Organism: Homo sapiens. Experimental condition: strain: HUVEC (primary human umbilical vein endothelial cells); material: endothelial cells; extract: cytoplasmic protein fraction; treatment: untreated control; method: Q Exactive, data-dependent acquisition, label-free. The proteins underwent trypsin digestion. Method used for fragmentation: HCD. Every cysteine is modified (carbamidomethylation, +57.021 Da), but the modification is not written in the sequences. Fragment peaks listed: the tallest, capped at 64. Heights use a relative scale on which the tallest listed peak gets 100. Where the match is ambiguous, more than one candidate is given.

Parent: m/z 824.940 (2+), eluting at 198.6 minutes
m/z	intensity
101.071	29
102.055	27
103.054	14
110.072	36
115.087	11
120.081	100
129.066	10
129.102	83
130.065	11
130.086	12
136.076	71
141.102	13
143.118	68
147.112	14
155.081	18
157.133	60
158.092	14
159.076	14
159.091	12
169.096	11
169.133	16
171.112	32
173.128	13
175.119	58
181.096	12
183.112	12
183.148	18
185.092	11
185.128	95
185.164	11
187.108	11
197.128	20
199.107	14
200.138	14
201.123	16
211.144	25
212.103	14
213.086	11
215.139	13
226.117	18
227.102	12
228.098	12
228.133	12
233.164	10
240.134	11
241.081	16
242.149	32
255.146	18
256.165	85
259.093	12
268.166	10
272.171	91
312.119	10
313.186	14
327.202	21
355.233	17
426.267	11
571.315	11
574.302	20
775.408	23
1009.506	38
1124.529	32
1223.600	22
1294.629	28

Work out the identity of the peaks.
immonium E 102.055, immonium F 120.081, internal-AV-CO 143.118, a2 157.133, y1-NH3 158.092, internal-AV 171.112, y1 175.119, b2 185.128, internal-EP-CO 199.107, internal-EP 227.102, internal-AVA 242.149, y2-NH3 255.146, b3 256.165, y2 272.171, b4 355.233, b5 426.267, y5 571.315, y7 775.408, y9 1009.506, y10 1124.529, y11 1223.600, y12 1294.629

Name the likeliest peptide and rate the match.
- ALAVAVDSFGFGLEPR | firm

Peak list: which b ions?
b2, b3, b4 and b5.

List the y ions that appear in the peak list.
y1, y2, y5, y7, y9, y10, y11 and y12.